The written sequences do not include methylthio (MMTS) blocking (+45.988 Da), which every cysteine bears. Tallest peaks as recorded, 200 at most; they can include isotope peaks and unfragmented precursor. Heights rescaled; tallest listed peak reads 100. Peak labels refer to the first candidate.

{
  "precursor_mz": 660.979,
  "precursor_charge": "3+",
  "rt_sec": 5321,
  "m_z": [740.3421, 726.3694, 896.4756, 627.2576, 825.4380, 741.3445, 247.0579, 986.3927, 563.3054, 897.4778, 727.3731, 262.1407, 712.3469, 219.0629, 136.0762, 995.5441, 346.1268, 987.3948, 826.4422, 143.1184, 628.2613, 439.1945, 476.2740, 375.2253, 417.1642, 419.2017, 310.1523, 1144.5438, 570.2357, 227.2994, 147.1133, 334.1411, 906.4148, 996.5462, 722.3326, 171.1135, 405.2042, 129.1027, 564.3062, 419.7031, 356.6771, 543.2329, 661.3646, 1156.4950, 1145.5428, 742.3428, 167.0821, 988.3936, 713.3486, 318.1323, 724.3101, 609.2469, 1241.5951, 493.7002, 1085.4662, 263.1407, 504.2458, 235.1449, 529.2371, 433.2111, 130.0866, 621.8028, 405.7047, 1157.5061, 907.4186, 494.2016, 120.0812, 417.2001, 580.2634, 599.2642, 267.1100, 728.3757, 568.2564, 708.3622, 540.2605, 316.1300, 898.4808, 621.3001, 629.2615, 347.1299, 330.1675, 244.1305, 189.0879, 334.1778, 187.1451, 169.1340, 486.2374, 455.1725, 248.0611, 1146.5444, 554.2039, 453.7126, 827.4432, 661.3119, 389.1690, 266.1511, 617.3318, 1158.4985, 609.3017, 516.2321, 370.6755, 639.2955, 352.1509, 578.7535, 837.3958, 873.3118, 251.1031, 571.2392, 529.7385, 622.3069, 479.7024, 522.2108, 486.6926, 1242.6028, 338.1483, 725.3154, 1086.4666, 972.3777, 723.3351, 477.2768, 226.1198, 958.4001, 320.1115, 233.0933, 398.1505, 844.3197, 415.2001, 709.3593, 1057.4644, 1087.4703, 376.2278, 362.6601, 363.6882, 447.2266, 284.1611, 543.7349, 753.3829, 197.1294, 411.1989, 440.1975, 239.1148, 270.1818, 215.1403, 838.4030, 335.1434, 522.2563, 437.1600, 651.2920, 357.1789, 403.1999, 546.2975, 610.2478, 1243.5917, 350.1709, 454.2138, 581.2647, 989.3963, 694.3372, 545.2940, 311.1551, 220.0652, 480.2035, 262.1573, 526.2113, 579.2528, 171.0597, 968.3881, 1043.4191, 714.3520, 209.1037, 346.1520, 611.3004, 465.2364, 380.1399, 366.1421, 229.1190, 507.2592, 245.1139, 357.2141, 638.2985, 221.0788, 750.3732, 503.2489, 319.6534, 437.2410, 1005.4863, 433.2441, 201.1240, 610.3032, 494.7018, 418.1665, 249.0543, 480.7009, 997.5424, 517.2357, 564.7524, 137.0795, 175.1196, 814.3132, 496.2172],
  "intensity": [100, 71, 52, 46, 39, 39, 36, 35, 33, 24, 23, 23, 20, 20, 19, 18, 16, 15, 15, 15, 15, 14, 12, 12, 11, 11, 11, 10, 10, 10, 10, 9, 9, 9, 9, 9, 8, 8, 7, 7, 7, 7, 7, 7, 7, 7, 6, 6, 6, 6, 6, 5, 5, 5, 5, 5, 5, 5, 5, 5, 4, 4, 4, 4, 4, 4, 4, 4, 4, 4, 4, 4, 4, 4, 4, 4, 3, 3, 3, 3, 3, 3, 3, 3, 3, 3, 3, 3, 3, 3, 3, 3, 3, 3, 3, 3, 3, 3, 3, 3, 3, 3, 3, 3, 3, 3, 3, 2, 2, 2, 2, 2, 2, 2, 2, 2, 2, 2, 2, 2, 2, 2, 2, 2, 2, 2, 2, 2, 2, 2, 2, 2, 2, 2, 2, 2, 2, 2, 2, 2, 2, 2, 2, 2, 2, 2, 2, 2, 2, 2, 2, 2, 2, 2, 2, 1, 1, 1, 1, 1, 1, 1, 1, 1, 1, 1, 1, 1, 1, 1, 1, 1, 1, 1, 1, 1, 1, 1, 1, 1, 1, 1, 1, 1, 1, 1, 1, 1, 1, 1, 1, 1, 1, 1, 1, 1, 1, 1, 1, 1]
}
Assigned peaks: 147.11 -> y1 +K, 262.14 -> y2 +D, 375.23 -> y3 +I, 476.27 -> y4 +T, 563.31 -> y5 +S, 726.37 -> y6 +Y, 363.69 -> y6 2+, 825.44 -> y7 +V, 896.48 -> y8 +A, 995.54 -> y9 +V, 1144.54 -> y10 +C, 1241.60 -> y11 +P, 621.30 -> y11 2+, 310.15 -> b3 +TAH, 439.19 -> b4 +E, 570.24 -> b5 +M, 627.26 -> b6 +G, 740.34 -> b7 +I, 370.68 -> b7 2+, 837.40 -> b8 +P, 419.20 -> b8 2+, 986.39 -> b9 +C, 493.70 -> b9 2+, 1085.47 -> b10 +V, 543.23 -> b10 2+, 1156.50 -> b11 +A, 578.75 -> b11 2+, 129.10 -> y1-H2O, 130.09 -> y1-NH3, 244.13 -> y2-H2O, 245.11 -> y2-NH3, 357.21 -> y3-H2O, 545.29 -> y5-H2O, 708.36 -> y6-H2O, 609.25 -> b6-H2O, 722.33 -> b7-H2O, 968.39 -> b9-H2O, 411.20 -> a4, 599.26 -> a6, 712.35 -> a7, 958.40 -> a9, 1057.46 -> a10, 143.12 -> int GI-CO, 171.11 -> int GI, 187.15 -> int TI-CO, 189.09 -> int ST, 197.13 -> int TI-H2O, 201.12 -> int ID-CO, 209.10 -> int AH, 215.14 -> int TI, 219.06 -> int PC-CO, 229.12 -> int ID, 233.09 -> int YS-H2O, 235.14 -> int VY-CO, 239.11 -> int HE-CO, 247.06 -> int PC, 251.10 -> int YS, 263.14 -> int VY, 267.11 -> int HE, 270.18 -> int VAV, 320.11 -> int CVA, 330.17 -> int TID, 334.14 -> int YST-H2O, 334.18 -> int AVY, 338.15 -> int AHE, 346.13 -> int PCV, 350.17 -> int VYS, 352.15 -> int YST, 380.14 -> int HEM-H2O, 398.15 -> int HEM, 417.16 -> int GIPC, 417.20 -> int STID, 433.24 -> int VAVY, 455.17 -> int HEMG, 465.24 -> int YSTI, 516.23 -> int PCVAV, 136.08 -> Y immonium, 137.08 -> Y immonium 13C, 220.07 -> int PC-CO 13C, 248.06 -> int PC 13C, 311.16 -> b3 13C, 335.14 -> int YST-H2O 13C, 347.13 -> int PCV 13C, 376.23 -> y3 13C, 418.17 -> int GIPC 13C, 419.70 -> b8 2+ 13C, 440.20 -> b4 13C, 477.28 -> y4 13C, 494.20 -> b9 2+ 13C, 494.70 -> b9 2+ 13C2, 517.24 -> int PCVAV 13C, 543.73 -> b10 2+ 13C, 564.31 -> y5 13C, 571.24 -> b5 13C, 579.25 -> b11 2+ 13C, 610.25 -> b6-H2O 13C, 621.80 -> y11 2+ 13C, 622.31 -> y11 2+ 13C2, 628.26 -> b6 13C, 629.26 -> b6 13C2, 709.36 -> y6-H2O 13C, 713.35 -> a7 13C, 714.35 -> a7 13C2, 723.34 -> b7-H2O 13C, 727.37 -> y6 13C, 728.38 -> y6 13C2, 741.34 -> b7 13C, 742.34 -> b7 13C2, 826.44 -> y7 13C, 827.44 -> y7 13C2, 838.40 -> b8 13C, 897.48 -> y8 13C, 898.48 -> y8 13C2, 987.39 -> b9 13C, 988.39 -> b9 13C2, 989.40 -> b9 13C3, 996.55 -> y9 13C, 997.54 -> y9 13C2, 1086.47 -> b10 13C, 1087.47 -> b10 13C2, 1145.54 -> y10 13C, 1146.54 -> y10 13C2, 1157.51 -> b11 13C, 1242.60 -> y11 13C
Call: TAHEMGIPCVAVYSTIDK 99%
Intensity explained: 84% | Bonds covered: 15 of 17 | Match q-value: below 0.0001 | Precursor neutral mass: 1979.915 Da

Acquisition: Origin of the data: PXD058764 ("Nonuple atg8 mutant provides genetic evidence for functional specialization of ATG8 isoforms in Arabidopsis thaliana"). The biological material was derived from Arabidopsis thaliana. Sample conditions: strain: Col-0; material: seedlings, 7-day-old; extract: streptavidin pull-down of biotinylated proteins, on-bead trypsin digest. For digestion, trypsin was used. Note that the data were acquired on Orbitrap Exploris 480 with HCD fragmentation.